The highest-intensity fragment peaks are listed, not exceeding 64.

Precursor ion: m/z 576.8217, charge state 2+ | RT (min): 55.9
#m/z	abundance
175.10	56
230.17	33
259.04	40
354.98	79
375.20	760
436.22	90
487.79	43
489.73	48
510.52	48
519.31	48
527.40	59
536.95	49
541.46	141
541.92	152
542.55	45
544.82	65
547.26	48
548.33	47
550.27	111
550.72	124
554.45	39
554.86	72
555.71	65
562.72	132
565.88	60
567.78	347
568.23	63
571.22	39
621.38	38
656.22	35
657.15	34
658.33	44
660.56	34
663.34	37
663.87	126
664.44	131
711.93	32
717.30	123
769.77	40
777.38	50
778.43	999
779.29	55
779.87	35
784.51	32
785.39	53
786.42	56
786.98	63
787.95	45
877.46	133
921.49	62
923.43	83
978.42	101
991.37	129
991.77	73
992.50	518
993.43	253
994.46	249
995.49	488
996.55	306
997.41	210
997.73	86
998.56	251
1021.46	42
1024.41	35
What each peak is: 175.10 [y(1)], 259.04 [y(2)-17], 375.20 [y(3)], 436.22 [b(1)], 550.27 [b(3)], 567.78 [p-18(2+)], 663.34 [b(4)], 717.30 [y(7)], 778.43 [b(5)], 779.29 [b(5)+i], 877.46 [b(6)], 978.42 [b(7)]
Top candidate: [TMTpro]-MGGIDVTR
Chance of being right: 99%
Mods: a TMTpro tag on the N-terminus
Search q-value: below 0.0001
Taxon: Streptomyces formicae
Neutral mass: 1151.629 Da
Order not shown by the fragments: none

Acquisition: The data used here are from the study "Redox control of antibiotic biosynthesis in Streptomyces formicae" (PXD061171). The analysed material came from Streptomyces formicae. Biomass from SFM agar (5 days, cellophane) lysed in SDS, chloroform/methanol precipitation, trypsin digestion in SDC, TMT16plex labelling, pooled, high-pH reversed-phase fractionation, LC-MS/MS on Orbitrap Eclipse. Conditions of this sample: material: whole-cell biomass; medium: SFM agar; time: 5 days growth. Proteins were proteolysed with trypsin. The instrument was Orbitrap Eclipse, and the fragmentation method was CID. Fragments were measured at unit resolution, so match them within 0.5 m/z.